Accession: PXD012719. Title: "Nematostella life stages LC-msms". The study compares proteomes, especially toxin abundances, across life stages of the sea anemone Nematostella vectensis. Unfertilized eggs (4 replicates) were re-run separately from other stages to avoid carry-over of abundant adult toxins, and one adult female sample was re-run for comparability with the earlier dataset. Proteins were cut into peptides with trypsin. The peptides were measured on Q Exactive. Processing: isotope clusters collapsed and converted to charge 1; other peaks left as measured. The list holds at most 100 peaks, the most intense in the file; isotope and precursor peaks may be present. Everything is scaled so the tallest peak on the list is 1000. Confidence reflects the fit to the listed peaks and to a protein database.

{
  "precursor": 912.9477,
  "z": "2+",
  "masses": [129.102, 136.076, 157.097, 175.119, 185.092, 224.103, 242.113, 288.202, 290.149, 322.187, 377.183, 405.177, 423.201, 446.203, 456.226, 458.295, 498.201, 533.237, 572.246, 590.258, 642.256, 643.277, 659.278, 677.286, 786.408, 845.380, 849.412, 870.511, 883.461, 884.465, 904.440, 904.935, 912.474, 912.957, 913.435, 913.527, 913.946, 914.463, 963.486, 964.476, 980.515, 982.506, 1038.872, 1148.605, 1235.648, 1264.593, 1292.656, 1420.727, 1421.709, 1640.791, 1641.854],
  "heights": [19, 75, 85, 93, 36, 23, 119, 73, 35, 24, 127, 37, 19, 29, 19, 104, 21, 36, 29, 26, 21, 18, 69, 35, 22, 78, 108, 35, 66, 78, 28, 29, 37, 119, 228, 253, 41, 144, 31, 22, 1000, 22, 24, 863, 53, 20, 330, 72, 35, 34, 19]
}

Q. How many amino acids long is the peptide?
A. Residue count: 18.

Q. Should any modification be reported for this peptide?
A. No, there is none to report.

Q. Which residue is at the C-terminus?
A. R, that is, arginine.

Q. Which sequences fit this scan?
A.
- SPGYQGSPAPPGPSQEIR - near certain

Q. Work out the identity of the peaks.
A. 175.119 = y1 +R, 288.202 = y2 +I, 786.408 = y7, 883.461 = y8 +P, 980.515 = y9 +P, 1148.605 = y11 +PA, 1235.648 = y12 +S, 1292.656 = y13 +G, 1420.727 = y14 +Q, 1640.791 = y16 +GY, 185.092 = b2 +SP, 242.113 = b3 +G, 405.177 = b4 +Y, 533.237 = b5 +Q, 590.258 = b6 +G, 677.286 = b7 +S, 845.380 = b9 +PA, 963.486 = y9-NH3, 224.103 = b3-H2O, 572.246 = b6-H2O, 659.278 = b7-H2O, 157.097 = a2, 377.183 = a4, 904.440 = p-NH3++, 446.203 = internal PGYQ, 136.076 = imm. Y, 904.935 = p-NH3++ isotope

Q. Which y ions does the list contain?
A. y1, y2, y7, y8, y9, y11, y12, y13, y14 and y16.

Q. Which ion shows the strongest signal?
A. At m/z 980.515 the ion is y9, which denotes the last 9 residues (PPGPSQEIR), charge 1+.

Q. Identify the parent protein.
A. LIM domain-binding protein 3 (ldb3, I2G9D3), residues 381 to 398.